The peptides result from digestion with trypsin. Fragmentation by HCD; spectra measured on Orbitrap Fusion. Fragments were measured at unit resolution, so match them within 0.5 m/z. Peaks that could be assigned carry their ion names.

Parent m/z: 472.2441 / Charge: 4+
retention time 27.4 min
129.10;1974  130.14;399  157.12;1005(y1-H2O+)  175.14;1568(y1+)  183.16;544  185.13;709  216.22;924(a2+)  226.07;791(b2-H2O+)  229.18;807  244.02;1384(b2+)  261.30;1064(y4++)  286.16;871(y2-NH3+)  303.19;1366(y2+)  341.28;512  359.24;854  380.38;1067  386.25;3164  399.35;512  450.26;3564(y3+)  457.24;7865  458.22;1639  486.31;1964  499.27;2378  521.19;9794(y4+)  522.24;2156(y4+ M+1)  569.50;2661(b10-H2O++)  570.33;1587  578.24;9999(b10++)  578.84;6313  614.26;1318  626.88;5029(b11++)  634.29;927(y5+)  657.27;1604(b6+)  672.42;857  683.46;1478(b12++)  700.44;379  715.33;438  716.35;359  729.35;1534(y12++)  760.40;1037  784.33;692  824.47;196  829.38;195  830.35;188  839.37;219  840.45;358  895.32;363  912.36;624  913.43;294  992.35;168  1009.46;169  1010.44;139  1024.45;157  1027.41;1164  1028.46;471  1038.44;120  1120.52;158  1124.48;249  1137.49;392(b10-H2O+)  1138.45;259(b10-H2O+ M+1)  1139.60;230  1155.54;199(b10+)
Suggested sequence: KDQGIDLRNDPLAM[Oxidation]QR (near certain, 99%)
Modified residues: oxidation on M14
Chemical formula: C77H132N26O27S
Monoisotopic mass: 1884.9476 Da
Precursor mass error: -0.2 ppm
Matched intensity: 53%
Bonds covered: 9 of 15
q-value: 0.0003
Measured neutral mass: 1884.947 Da